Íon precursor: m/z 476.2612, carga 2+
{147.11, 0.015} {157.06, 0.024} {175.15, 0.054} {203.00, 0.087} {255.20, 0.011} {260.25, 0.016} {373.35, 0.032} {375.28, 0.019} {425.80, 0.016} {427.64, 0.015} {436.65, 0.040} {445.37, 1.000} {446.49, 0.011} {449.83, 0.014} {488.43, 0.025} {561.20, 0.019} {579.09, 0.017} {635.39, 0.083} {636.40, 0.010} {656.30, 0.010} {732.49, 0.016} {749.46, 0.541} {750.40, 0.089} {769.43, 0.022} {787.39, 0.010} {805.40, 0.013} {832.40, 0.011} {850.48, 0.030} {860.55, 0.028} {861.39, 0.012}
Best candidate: TTNFDILK - 99%
Modified residues: none
Formula: C43H70N10O14
Mass error: +0.6 ppm
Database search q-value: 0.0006
From protein: Cell cycle protein GpsB (gpsB, P0CI74)
Protein positions: 75-82
Assigned peaks: 147.11 (y1), 175.15 (a2), 203.00 (b2), 260.25 (y2), 373.35 (y3), 488.43 (y4), 635.39 (y5), 636.40 (y5 isotope), 749.46 (y6), 750.40 (y6 isotope), 805.40 (b7), 850.48 (y7)

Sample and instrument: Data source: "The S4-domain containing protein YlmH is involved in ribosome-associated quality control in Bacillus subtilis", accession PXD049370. Sampled organism(s): Bacillus subtilis subsp. subtilis str. 168. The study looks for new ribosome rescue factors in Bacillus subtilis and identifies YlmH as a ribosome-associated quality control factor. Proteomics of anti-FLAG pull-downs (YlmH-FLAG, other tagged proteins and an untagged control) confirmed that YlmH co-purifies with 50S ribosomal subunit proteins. Recorded for this sample: strain: 168; material: cells; medium: LB; extract: anti-FLAG affinity pull-down, in-gel tryptic digest. The proteins underwent trypsin digestion. The peptides were measured on Q Exactive Plus. Fragment tolerance: 0.5 m/z.